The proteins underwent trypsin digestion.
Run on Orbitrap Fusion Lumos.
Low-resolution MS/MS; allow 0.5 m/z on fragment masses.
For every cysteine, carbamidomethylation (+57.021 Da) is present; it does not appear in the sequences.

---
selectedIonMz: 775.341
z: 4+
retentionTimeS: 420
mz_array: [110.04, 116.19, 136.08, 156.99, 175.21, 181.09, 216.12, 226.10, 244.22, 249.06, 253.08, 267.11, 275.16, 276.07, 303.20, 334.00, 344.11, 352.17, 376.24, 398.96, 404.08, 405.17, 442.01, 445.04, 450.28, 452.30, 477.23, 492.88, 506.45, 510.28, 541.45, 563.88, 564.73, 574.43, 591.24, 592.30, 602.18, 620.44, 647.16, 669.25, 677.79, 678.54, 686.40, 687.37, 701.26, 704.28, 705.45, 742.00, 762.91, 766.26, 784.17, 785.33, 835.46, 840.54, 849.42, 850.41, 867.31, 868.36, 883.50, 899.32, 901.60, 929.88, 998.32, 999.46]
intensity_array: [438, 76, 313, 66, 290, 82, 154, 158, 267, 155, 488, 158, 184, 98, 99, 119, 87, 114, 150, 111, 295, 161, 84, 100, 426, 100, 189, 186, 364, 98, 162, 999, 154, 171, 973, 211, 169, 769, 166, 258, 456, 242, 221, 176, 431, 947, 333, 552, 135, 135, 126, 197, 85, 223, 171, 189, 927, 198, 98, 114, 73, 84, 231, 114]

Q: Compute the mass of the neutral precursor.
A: In daltons, 3097.335, from (m/z − 1.00728) × 4.

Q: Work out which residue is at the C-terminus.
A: Arginine (R).

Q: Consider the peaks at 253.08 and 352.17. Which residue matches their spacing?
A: The step is 99.09; valine (V) has residue mass 99.07 and matches it.

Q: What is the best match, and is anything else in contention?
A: HDVSAHHDLNIDQSQCNEMYINSSQR, probability 99%

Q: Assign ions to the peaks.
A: 175.21 is y1; 303.20 is y2; 477.23 is y4; 591.24 is y5; 704.28 is y6; 867.31 is y7; 998.32 is y8; 253.08 is b2; 352.17 is b3; 510.28 is b5; 647.16 is b6; 784.17 is b7; 899.32 is b8; 450.28 is b8^2; 563.88 is b10^2; 620.44 is b11^2; 677.79 is b12^2; 742.00 is b13^2; 785.33 is b14^2; 156.99 is y1-18; 686.40 is y6-18; 850.41 is y7-17; 334.00 is b3-18; 766.26 is b7-18; 840.54 is b15-18^2; 701.26 is b18^3 or y11^2; 849.42 is b15^2 or y7-18; 110.04 is immonium H; 136.08 is immonium Y; 592.30 is y5 M+1; 705.45 is y6 M+1; 868.36 is y7 M+1; 999.46 is y8 M+1

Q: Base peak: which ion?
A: Identity of m/z 563.88: b10^2 - the first 10 residues (HDVSAHHDLN), charge 2+.

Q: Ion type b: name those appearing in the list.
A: b2, b3, b5, b6, b7, b8, b10, b11, b12, b13 and b14.

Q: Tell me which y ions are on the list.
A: y1, y2, y4, y5, y6, y7 and y8.